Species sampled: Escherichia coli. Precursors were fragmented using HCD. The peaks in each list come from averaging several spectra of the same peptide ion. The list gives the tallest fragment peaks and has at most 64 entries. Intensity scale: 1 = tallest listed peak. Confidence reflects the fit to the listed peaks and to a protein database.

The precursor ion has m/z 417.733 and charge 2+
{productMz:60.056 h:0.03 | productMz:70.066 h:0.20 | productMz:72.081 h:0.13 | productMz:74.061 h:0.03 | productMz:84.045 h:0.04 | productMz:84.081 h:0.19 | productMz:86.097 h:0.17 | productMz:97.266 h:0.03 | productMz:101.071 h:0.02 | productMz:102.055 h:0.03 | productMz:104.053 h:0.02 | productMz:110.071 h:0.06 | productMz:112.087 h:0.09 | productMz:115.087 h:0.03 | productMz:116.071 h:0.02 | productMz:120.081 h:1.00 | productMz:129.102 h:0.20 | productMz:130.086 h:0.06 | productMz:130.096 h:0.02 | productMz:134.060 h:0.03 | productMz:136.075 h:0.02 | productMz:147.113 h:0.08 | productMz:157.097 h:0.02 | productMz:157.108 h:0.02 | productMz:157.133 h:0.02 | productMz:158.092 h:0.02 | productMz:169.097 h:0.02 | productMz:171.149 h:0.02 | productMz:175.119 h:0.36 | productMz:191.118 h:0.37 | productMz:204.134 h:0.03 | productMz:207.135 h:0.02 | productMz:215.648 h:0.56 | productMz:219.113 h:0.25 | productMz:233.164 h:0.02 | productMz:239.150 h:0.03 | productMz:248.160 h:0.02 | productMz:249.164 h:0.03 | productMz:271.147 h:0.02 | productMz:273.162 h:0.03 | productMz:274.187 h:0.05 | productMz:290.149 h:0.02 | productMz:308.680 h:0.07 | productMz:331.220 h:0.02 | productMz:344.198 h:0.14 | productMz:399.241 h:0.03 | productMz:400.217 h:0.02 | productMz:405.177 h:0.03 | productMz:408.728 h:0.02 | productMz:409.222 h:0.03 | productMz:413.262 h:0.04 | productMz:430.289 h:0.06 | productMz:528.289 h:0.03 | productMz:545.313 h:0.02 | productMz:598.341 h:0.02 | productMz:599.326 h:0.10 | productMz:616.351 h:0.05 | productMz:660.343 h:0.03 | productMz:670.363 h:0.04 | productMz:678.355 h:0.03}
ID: FAADVRR
Chance of being right: 0.99
PTMs: none
Bonds covered: 6 of 6
Stretches of unproven order: none
Explained peaks:
72.081 V immonium
112.087 R-NH3 immonium
120.081 F immonium
157.108 y1-H2O
158.092 y1-NH3
175.119 y1
191.118 a2
219.113 b2
273.162 y4^2
290.149 b3
308.680 y5^2
331.220 y2
344.198 y6^2
405.177 b4
408.728 parent-H2O^2
409.222 parent-NH3^2
413.262 y3-NH3
430.289 y3
528.289 y4-NH3
545.313 y4
598.341 y5-H2O
599.326 y5-NH3
616.351 y5
660.343 b6
670.363 y6-NH3